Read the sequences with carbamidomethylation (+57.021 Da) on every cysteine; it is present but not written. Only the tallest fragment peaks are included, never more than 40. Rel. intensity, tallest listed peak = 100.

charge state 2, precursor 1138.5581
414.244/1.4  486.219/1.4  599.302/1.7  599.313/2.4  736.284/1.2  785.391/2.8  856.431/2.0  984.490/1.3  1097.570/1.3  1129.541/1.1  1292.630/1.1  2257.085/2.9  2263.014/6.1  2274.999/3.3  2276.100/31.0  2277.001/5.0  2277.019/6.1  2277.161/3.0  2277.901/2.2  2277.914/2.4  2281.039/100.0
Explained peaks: y4 at 414.244, y8 at 785.391, y9 +A at 856.431, y10 +Q at 984.490, y11 +L at 1097.570, b4 at 486.219, b5 +I at 599.302, b11 at 1292.630, precursor-H2O²⁺ at 1129.541, precursor at 2276.100
Putative peptide: EVQEIYM(+15.99)GNVLQAGEGQAPAR
Est. probability: 0.90
Runners-up: none
Formula: C96H154N28O34S
Mass error: +5.0 ppm
Backbone bonds with an ion: 7 of 20
Protein match: acetyl-CoA C-acetyltransferase (D1632_11825, A0A3M7L8M0)
Species: Chryseobacterium nematophagum

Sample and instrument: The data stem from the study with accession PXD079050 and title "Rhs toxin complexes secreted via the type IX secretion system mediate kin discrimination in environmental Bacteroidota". The sample under study is from Chryseobacterium nematophagum. Experimental condition: material: culture supernatant (secreted proteins); time: overnight culture; extract: TCA precipitation. Enzymatic digestion was performed using trypsin. Acquisition was done on timsTOF HT.